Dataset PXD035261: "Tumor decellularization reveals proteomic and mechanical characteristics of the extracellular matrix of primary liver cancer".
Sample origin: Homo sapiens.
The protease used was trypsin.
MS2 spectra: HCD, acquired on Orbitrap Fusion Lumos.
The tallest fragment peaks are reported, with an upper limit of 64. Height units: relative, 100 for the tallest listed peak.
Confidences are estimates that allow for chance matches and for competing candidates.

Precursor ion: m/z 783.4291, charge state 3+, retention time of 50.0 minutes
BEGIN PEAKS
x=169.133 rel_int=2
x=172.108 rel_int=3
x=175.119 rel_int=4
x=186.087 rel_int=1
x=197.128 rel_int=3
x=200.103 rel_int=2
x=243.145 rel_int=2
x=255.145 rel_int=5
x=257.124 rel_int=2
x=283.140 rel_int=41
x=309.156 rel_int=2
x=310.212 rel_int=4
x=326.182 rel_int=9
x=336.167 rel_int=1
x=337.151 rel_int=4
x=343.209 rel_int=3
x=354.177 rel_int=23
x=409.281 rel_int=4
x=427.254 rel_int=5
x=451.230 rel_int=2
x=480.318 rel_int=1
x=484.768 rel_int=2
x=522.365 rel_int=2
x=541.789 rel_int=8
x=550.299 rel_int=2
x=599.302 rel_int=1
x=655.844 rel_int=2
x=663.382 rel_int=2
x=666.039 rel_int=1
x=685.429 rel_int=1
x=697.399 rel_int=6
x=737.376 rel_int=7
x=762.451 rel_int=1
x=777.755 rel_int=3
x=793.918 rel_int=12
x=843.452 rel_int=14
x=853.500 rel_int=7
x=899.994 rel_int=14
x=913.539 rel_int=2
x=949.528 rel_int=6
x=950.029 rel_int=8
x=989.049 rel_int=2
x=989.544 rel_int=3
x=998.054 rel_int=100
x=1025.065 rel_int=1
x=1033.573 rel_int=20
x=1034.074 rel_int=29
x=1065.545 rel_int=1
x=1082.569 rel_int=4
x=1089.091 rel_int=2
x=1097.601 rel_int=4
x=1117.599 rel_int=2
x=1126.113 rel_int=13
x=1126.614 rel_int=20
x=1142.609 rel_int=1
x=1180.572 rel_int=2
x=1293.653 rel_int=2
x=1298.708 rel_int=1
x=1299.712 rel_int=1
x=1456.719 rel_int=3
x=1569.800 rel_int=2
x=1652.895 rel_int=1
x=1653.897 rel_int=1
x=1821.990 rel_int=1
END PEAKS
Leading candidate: PGQAPVLVIYGKNNRPSGIPDR (prob. 0.99)
Mods: none | Chemical formula: C104H170N32O30 | Error: -4.5 ppm | Matched intensity: 88% | Bonds covered: 11 of 21 | From protein: Immunoglobulin lambda variable 3-19 (IGLV3-19, P01714) | Location: 58-79 | Organism: Homo sapiens | Neutral mass: 2347.265 Da | Order not fixed by the main ion series: G11-D21
Assigned peaks: y1 +R = 175.119; y12^2 = 655.844; y13^2 +Y = 737.376; y14^2 +I = 793.918; y15^2 +V = 843.452; y16^2 +L = 899.994; y17^2 +V = 949.528; y18^2 +P = 998.054; y19^2 +A = 1033.573; y20^2 +Q = 1097.601; y21^2 +G = 1126.113; b3 +PGQ = 283.140; b4 +A = 354.177; b5 +P = 451.230; b6 +V = 550.299; b7 +L = 663.382; b8 +V = 762.451; y12-NH3 = 1293.653; y13-NH3 = 1456.719; y14-NH3 = 1569.800; y18-H2O^2 = 989.049; y18-NH3^2 = 989.544; y19-NH3^2 = 1025.065; y20-NH3^2 = 1089.091; y21-NH3^2 = 1117.599; b4-H2O = 336.167; b4-NH3 = 337.151; a3 = 255.145; a4 = 326.182; precursor-NH3^3 = 777.755; internal PV-CO = 169.133; internal QA-CO = 172.108; internal GQ = 186.087; internal PV = 197.128; internal QA = 200.103; internal KN = 243.145; internal GQA = 257.124; internal PVL = 310.212; internal PVLV = 409.281; internal PVLVI = 522.365; internal PVLVIY = 685.429; y17^2 M+1 = 950.029; y19^2 M+1 = 1034.074; y21^2 M+1 = 1126.614